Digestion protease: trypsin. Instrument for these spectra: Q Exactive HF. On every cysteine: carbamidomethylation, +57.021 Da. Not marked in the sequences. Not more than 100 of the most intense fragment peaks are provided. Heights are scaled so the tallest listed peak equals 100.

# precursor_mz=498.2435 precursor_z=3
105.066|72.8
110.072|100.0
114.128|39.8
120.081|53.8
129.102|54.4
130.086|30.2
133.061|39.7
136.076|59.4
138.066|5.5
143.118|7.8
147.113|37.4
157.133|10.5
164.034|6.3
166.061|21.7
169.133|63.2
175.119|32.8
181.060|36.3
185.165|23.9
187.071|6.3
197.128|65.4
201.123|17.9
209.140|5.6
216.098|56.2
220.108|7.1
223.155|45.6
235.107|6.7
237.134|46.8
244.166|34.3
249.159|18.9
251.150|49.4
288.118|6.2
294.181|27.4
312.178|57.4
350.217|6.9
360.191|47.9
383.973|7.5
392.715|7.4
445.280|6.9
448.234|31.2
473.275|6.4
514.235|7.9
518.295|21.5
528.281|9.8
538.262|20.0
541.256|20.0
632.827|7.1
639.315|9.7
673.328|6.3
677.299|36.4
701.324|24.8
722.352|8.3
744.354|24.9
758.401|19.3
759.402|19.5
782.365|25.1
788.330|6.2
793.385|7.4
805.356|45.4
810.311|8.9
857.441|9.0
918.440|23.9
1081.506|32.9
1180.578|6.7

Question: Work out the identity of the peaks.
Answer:
y1 +R	175.119
y2 +H	312.178
y4 +SN[Deamidated]	514.235
y5 +Y	677.299
y6 +Q	805.356
y7 +I	918.440
y8 +Y	1081.506
y8^2+	541.256
y9 +V	1180.578
y10^2+ +P	639.315
b2 +SQ	216.098
y6-NH3	788.330
int. PVY	360.191
int. PVYI	473.275
imm H	110.072
imm Y	136.076

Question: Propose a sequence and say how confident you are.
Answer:
  SQPVYIQYSN[Deamidated]HR: 98%

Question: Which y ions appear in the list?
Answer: y1, y2, y4, y5, y6, y7, y8, y9 and y10.

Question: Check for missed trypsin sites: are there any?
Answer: Missed cleavages: none.

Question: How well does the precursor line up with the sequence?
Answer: Calc. m/z 498.2442, error -1.3 ppm.